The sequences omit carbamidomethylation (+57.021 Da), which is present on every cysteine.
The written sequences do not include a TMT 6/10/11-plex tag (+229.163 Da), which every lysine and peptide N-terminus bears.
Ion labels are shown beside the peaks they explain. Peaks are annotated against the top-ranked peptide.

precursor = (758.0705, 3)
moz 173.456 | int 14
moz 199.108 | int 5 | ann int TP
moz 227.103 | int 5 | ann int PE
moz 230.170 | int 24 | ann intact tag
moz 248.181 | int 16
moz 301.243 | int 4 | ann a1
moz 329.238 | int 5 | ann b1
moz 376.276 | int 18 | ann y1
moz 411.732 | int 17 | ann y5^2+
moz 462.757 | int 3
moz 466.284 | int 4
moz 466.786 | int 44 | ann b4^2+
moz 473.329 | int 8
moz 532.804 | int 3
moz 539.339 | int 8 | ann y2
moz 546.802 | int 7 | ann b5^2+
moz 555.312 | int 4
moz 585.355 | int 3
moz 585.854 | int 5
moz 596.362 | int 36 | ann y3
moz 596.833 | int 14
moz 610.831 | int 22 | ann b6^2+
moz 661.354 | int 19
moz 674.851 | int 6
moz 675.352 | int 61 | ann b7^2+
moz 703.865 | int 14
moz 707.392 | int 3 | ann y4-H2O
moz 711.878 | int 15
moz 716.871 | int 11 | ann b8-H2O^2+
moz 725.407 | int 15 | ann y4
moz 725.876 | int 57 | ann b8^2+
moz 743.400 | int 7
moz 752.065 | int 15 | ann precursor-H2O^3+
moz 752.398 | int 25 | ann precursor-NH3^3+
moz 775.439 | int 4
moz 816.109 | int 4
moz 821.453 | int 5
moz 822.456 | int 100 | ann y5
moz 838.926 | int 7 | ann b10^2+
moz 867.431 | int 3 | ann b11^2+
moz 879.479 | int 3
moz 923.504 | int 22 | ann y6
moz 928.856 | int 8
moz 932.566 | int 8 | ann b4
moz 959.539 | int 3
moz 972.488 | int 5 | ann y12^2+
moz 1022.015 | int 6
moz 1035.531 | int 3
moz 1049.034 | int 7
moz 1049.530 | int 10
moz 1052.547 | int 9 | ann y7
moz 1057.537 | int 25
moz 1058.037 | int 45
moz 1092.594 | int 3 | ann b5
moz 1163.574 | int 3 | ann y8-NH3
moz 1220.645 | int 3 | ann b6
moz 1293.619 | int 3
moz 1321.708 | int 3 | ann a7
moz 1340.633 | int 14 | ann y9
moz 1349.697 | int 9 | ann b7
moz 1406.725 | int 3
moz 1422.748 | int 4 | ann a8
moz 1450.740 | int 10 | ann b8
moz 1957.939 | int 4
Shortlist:
  VKMDCQETPEGYK (confidence 99%)
Molecular formula: C90[13C]12H165N20[15N]3O30S2
Backbone bonds with an ion: 10 of 12
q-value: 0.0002
From protein: Filamin-B (FLNB, O75369)
Protein's organism: Homo sapiens
Residues the ladder does not order: K2-D4

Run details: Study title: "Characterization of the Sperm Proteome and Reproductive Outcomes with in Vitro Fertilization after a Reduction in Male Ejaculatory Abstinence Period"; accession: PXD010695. The sample was obtained from Homo sapiens. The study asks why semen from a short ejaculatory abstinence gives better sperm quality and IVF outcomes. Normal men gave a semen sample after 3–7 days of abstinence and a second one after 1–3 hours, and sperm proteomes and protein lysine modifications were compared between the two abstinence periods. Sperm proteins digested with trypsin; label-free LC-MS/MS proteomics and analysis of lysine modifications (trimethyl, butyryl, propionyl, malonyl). The proteins underwent trypsin digestion. Fragmentation: HCD; instrument: Orbitrap Fusion.